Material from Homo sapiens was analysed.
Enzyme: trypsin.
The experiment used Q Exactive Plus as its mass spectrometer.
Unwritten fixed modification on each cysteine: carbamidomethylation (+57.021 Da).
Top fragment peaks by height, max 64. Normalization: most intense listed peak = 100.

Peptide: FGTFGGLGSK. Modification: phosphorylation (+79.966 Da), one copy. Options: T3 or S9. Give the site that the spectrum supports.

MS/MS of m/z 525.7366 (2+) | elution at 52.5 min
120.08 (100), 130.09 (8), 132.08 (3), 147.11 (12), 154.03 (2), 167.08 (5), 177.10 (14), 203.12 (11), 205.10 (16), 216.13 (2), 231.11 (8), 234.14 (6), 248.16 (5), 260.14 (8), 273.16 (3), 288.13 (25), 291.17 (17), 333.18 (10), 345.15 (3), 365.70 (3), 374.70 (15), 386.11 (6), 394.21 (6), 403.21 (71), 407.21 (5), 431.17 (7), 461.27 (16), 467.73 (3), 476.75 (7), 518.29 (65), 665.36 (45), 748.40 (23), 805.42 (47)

The modification is assigned to T3: FGT(+79.97)FGGLGSK. The ion evidence from y3 at 291.17, y6 at 518.29 and y7 at 665.36 matches a modified T3 and not a modification on S9.

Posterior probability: 0.99
What each peak is:
y1 147.11
y2 234.14
y3 291.17
y5 461.27
y6 518.29
y7 665.36
y7++ 333.18
b2 205.10
b3 386.11
y1-NH3 130.09
y2-H2O 216.13
y3-H2O 273.16
y8-H3PO4 748.40
y8-H3PO4++ 374.70
y9-H3PO4 805.42
y9-H3PO4++ 403.21
b3-H3PO4 288.13
a2 177.10
precursor-H3PO4++ 476.75
F immonium 120.08